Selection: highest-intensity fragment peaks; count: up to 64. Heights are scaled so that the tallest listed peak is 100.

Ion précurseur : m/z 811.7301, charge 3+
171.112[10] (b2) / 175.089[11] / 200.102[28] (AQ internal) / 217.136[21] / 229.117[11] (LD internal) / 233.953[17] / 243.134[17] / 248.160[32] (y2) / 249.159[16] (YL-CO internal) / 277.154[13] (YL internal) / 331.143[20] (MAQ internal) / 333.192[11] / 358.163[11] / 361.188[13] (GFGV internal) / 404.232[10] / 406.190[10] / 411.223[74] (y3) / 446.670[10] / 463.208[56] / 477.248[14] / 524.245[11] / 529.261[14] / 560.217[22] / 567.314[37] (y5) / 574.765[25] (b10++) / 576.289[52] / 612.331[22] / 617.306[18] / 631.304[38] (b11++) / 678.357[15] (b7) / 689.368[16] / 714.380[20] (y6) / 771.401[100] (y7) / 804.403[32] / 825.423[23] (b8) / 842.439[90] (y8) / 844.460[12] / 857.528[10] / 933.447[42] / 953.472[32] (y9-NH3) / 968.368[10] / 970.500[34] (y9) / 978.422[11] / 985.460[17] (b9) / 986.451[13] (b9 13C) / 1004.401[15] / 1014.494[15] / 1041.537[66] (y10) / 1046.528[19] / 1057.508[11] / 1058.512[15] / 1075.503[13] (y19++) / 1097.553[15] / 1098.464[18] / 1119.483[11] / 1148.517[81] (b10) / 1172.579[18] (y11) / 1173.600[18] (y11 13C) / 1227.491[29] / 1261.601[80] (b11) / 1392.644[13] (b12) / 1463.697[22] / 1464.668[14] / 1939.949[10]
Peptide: GLLDAAHFC(+57.02)YLMAQAGFGVYTK (99%)
Molecular formula: C112H165N27O30S2
Calculated monoisotopic mass: 2432.1657 Da
Mass error: +1.1 ppm
Intensity explained: 59%
Bond coverage: 15 of 21
Protein match: Protein transport protein Sec16A (SEC16A, O15027)
Taxon: Homo sapiens
Neutral mass: 2432.168 Da
Stretches of unproven order: G1-L2, D4-H7, G18-V19, T21-K22

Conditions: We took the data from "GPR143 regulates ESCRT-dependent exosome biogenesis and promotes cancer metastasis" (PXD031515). Organism: Homo sapiens. For these measurements the instrument was Q Exactive.